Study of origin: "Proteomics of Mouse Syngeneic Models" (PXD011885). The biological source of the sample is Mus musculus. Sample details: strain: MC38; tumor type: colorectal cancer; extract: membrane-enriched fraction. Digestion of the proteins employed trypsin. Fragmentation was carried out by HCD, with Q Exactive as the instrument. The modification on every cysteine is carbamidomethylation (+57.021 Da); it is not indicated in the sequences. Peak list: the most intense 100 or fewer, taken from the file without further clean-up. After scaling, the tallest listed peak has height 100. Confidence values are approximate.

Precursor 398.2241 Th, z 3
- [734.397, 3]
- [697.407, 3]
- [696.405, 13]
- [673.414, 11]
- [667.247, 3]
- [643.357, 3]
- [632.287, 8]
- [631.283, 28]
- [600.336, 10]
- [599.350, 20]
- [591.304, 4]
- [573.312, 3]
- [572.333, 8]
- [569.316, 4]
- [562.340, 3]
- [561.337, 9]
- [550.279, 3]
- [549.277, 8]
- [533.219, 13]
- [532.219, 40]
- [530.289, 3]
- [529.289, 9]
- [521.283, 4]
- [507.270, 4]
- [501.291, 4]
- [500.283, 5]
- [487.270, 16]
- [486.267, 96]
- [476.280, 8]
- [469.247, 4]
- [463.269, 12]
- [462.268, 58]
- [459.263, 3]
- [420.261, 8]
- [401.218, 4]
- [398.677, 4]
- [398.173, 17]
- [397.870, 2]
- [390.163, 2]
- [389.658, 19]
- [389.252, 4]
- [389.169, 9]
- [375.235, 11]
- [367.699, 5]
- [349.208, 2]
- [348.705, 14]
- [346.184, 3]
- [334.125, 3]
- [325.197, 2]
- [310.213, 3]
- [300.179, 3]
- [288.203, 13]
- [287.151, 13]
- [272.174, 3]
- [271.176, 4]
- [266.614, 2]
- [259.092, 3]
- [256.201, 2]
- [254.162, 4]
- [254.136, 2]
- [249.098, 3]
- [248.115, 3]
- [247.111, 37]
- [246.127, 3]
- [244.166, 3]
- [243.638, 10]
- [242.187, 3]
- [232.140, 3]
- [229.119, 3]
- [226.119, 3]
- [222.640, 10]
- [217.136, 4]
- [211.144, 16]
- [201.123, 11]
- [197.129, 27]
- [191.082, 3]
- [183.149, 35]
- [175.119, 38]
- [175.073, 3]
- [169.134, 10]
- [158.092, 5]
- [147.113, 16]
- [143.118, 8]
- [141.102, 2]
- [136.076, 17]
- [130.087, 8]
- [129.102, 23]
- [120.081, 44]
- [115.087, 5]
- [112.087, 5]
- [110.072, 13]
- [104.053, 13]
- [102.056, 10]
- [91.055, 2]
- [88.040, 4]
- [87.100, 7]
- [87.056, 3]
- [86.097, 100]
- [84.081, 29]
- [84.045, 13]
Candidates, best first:
- QHIQINLNGR (likely, 65%)
Measured neutral mass: 1191.650 Da
Marked peaks:
immonium Q-NH3: 84.05
immonium L/I: 86.10
immonium N: 87.06
immonium L/I isotope: 87.10
immonium H: 110.07
immonium R-NH3: 112.09
y1-NH3: 158.09
y1: 175.12
y2: 232.14
b2-NH3: 249.10
b4++: 254.14
y3: 346.18
b6++: 367.70
y4: 459.26
b4: 507.27
y5: 573.31
b6: 734.40
Apparently also in the isolation window: MREDVVSSIR, 3+, precursor 397.88. Ions: y2 288.20, y3 375.24, y4 462.27, b4 532.22, y5 561.34